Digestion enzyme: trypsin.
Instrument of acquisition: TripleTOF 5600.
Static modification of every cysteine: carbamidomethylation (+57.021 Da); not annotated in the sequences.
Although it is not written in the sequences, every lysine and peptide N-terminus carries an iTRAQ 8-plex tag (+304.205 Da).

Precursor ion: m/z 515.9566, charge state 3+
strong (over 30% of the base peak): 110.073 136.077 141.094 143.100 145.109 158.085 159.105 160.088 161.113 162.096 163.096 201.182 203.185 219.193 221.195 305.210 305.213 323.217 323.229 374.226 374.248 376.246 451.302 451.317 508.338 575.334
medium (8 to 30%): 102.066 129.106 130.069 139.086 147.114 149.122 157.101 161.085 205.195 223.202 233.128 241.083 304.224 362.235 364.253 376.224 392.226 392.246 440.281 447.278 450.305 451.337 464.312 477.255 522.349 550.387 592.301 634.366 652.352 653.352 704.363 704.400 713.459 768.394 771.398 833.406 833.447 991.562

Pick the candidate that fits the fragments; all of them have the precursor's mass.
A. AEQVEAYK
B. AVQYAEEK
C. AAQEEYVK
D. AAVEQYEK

C, sequence AAQEEYVK.

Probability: 99%
Peaks accounted for: 136.077 imm(Y) | 305.213 whole tag | 376.246 b1 | 451.317 y1 | 550.387 y2 | 575.334 b3 | 704.400 b4 | 713.459 y3 | 833.447 b5